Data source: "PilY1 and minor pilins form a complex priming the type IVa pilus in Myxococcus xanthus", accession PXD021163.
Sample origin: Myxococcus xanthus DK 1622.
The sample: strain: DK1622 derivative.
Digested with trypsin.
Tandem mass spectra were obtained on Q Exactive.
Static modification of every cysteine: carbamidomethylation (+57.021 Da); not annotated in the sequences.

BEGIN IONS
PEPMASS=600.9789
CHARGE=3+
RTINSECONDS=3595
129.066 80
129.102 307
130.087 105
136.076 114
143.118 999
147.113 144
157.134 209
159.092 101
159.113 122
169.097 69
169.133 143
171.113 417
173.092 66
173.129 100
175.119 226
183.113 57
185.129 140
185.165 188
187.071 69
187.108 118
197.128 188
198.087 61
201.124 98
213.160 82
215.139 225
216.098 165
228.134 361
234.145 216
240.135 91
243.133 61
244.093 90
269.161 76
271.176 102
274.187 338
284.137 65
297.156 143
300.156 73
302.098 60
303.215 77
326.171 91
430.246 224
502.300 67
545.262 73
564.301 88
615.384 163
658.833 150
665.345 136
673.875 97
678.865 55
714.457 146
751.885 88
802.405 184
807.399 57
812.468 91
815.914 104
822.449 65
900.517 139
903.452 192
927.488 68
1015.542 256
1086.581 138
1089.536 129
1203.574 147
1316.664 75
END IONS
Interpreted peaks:
y1 147.113
y2 234.145
y6 564.301
y7 665.345
y8 802.405
y9 903.452
y10 1089.536
y11 1203.574
y12 1316.664
y12++ 658.833
y14++ 751.885
y16++ 815.914
b2 171.113
b3 228.134
y1-H2O 129.102
y1-NH3 130.087
y16-NH3++ 807.399
a2 143.118
internal-GA 129.066
internal-SV-CO 159.113
internal-SV-H2O 169.097
internal-VL-CO 185.165
internal-SV 187.108
internal-GAS-H2O 198.087
internal-VL 213.160
internal-GAS 216.098
imm(W) 159.092
Sequences that fit:
  GLGASVLNWTHTGSSVSK (near certain)
Modifications: none
Molecular formula: C78H125N23O26
Share of listed intensity explained: 52%
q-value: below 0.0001
Protein: Aspartate carbamoyltransferase catalytic subunit (pyrB, Q1D6L9)
Location: 62-79
Precursor neutral mass: 1799.915 Da